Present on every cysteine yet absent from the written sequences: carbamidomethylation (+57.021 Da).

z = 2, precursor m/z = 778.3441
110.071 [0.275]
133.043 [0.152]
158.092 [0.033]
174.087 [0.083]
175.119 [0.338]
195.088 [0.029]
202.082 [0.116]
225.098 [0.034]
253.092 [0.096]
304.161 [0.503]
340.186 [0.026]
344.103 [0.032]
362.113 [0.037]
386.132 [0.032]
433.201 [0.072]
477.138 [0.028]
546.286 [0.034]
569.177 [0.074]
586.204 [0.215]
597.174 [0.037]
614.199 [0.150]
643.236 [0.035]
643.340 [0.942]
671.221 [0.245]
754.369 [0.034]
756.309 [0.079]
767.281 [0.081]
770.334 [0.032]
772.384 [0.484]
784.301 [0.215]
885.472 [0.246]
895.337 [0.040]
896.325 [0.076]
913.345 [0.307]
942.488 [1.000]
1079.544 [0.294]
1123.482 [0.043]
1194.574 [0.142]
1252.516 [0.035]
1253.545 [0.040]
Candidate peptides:
* NSCDHGIEPLEER 99%
Mods: only the fixed ones
Precursor mass error: +0.2 ppm
Intensity explained: 97%
Bond coverage: 11 of 12
From protein: Sensor histidine kinase CheAY (cheAY, O25153)
Measured neutral mass: 1554.674 Da
Order taken from the database: N1-S2
Fragment annotation: 110.071 [Imm-H], 133.043 [Imm-C(cam)], 158.092 [y1-NH3], 174.087 [a2], 175.119 [y1], 195.088 [int. HG], 202.082 [b2], 225.098 [int. DH-CO], 253.092 [int. DH], 304.161 [y2], 340.186 [int. IEP], 344.103 [b3-H2O], 362.113 [b3], 433.201 [y3], 477.138 [b4], 546.286 [y4], 586.204 [a5], 597.174 [b5-NH3], 614.199 [b5], 643.340 [y5], 671.221 [b6], 754.369 [y6-H2O], 756.309 [a7], 767.281 [b7-NH3], 772.384 [y6], 784.301 [b7], 885.472 [y7], 895.337 [b8-H2O], 896.325 [b8-NH3], 913.345 [b8], 942.488 [y8], 1079.544 [y9], 1123.482 [b10], 1194.574 [y10], 1252.516 [b11]

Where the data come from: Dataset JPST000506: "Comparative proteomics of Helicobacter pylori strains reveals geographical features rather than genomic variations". The sample: organism: Helicobacter pylori. The proteins were cleaved with trypsin.